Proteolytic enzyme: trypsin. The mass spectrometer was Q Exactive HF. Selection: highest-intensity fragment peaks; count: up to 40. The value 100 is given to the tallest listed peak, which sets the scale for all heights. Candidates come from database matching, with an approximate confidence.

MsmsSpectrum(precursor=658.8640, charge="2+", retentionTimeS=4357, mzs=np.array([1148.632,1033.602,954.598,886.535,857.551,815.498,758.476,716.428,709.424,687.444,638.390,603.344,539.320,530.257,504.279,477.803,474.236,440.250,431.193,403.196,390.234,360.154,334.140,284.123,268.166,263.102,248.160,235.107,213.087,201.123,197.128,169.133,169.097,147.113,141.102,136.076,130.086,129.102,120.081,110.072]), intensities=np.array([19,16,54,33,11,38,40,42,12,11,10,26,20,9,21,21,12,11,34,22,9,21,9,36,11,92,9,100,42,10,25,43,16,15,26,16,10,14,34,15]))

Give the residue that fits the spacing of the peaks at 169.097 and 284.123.
The two peaks differ by 115.026; this matches aspartate (D), residue mass 115.027.

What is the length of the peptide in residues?
13 residues in total.

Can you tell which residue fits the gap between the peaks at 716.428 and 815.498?
Gap of 99.070 observed, consistent with residue mass 99.068 for valine (V).

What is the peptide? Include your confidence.
- APDFAVIVNAATK (99%)

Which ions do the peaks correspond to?
120.08 [Imm-F]; 129.10 [y1-H2O]; 130.09 [y1-NH3]; 141.10 [a2]; 147.11 [y1]; 169.10 [b2]; 248.16 [y2]; 284.12 [b3]; 334.14 [internal DFA]; 360.15 [internal PDF]; 390.23 [y4]; 403.20 [a4]; 431.19 [b4]; 504.28 [y5]; 530.26 [internal PDFAV]; 603.34 [y6]; 716.43 [y7]; 815.50 [y8]; 886.54 [y9]; 1033.60 [y10]; 1148.63 [y11]